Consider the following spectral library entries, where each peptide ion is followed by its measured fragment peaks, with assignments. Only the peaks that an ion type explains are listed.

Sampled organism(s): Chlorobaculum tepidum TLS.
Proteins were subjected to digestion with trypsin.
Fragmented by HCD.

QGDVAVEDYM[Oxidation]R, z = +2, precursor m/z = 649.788
186.0876 [0.09] (b2)
283.1041 [0.37] (b3-H2O)
284.0875 [0.32] (b3-NH3)
301.1142 [0.35] (b3)
382.1723 [0.19] (b4-H2O)
383.1567 [0.46] (b4-NH3)
400.1850 [0.11] (b4)
421.2194 [0.34] (y3-CH4SO)
453.2075 [0.18] (b5-H2O)
454.1942 [0.22] (b5-NH3)
485.2162 [0.17] (y3)
536.2484 [0.19] (y4-CH4SO)
600.2438 [0.22] (y4)
640.7827 [0.24] (parent-H2O²⁺)
665.2896 [0.57] (y5-CH4SO)
729.2869 [0.43] (y5)
764.3577 [0.77] (y6-CH4SO)
796.3471 [0.12] (b8-H2O)
828.3532 [0.38] (y6)
835.3945 [1.00] (y7-CH4SO)
899.3923 [0.73] (y7)
934.4643 [0.24] (y8-CH4SO)
1049.4895 [0.29] (y9-CH4SO)
1170.5096 [0.16] (y10)
Posterior probability: 0.99

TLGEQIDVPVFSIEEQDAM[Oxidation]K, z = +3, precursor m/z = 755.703
187.1445 [0.73] (a2)
197.1281 [0.90] (b2-H2O)
215.1391 [0.36] (b2)
244.1660 [0.39] (a3)
254.1491 [0.28] (b3-H2O)
294.1488 [0.35] (y2)
315.1303 [0.42] (int. GEQ)
462.1992 [0.38] (y4-H2O)
529.2597 [0.41] (b5)
737.3148 [0.46] (y6)
757.3677 [0.52] (b7)
802.3577 [0.61] (y7-CH4SO)
838.4374 [1.00] (b8-H2O)
856.4407 [0.52] (b8)
866.3582 [0.34] (y7)
979.4343 [0.43] (y8)
1052.5629 [0.40] (b10)
1066.4707 [0.38] (y9)
Posterior probability: 0.99